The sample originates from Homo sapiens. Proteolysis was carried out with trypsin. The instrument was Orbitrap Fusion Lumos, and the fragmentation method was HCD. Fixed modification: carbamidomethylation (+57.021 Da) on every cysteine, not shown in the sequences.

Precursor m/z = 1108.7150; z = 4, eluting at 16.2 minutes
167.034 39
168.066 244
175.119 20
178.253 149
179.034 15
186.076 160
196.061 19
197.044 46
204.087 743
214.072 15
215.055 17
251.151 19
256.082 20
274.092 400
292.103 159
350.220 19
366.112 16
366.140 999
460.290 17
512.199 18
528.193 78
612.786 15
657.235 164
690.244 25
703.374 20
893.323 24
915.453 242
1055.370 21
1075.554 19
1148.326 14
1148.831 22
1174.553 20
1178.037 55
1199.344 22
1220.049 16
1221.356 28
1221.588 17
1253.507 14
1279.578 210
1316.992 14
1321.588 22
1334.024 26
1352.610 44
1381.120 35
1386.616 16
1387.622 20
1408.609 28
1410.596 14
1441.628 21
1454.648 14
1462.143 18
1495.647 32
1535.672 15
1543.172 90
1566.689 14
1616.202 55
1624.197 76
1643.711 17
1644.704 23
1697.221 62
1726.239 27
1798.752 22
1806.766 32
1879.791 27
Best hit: GLTFQQNASSM(+15.99)CVPDQDTAIR, glycosylated (about 2077 Da of glycan, composition uncertain)
Estimated confidence: high
Precursor neutral mass: 4430.831 Da
Identified fragments: oxonium HexNAc-2H2O (168.066); y1 (175.119); oxonium HexNAc-H2O (186.076); oxonium HexNAc (204.087); oxonium HexHexNAc (366.140); y4 (460.290); oxonium HexHexNAcFuc (512.199); oxonium Hex2HexNAc (528.193); y6 (703.374); y8 (915.453); y10 (1174.553); Y0++ (1178.037); Y1++ (1279.578); y11 (1321.588); Y1+Fuc++ (1352.610); Y2++ (1381.120); y12 (1408.609); Y3++ (1462.143); y13 (1495.647); Y4++ (1543.172); y14 (1566.689); Y5++ (1624.197)